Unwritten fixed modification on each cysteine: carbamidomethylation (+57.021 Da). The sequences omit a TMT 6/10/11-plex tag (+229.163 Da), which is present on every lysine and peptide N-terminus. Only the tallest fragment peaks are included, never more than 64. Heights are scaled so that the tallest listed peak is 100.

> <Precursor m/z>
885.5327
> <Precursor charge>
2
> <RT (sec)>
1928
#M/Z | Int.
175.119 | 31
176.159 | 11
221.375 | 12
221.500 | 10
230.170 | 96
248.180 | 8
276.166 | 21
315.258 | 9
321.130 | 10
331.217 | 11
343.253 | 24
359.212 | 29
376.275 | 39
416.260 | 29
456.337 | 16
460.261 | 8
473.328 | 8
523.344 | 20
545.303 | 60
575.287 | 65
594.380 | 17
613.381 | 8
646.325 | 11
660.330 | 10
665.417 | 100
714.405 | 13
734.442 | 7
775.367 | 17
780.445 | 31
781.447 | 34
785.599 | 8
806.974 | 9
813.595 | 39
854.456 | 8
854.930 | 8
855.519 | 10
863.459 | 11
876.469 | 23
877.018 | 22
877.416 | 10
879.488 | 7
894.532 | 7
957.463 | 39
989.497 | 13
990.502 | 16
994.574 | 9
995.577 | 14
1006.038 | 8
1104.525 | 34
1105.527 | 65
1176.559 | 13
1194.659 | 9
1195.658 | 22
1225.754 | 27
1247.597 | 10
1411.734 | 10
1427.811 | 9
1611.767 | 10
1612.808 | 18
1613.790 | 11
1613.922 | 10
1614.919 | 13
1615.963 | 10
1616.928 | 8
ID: LLKPAEDEIGAR
ID confidence: 99%
Explained intensity: 34%
Order taken from the database: P4-E6, G10-A11
What each peak is: [(175.119, "y1"), (230.170, "cleaved tag"), (315.258, "a1"), (343.253, "b1"), (416.260, "y4"), (456.337, "b2"), (545.303, "y5"), (613.381, "b7++"), (660.330, "y6"), (714.405, "y11++"), (734.442, "b9++"), (785.599, "a3"), (813.595, "b3"), (877.018, "p-NH3++"), (957.463, "y9"), (1225.754, "b7"), (1427.811, "y11")]

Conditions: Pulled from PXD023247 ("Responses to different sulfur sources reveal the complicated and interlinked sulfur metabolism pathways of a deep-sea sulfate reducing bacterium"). Sample origin: Oceanidesulfovibrio marinus. Proteins were subjected to digestion with trypsin. Instrument: Q Exactive Plus (fragmentation by HCD).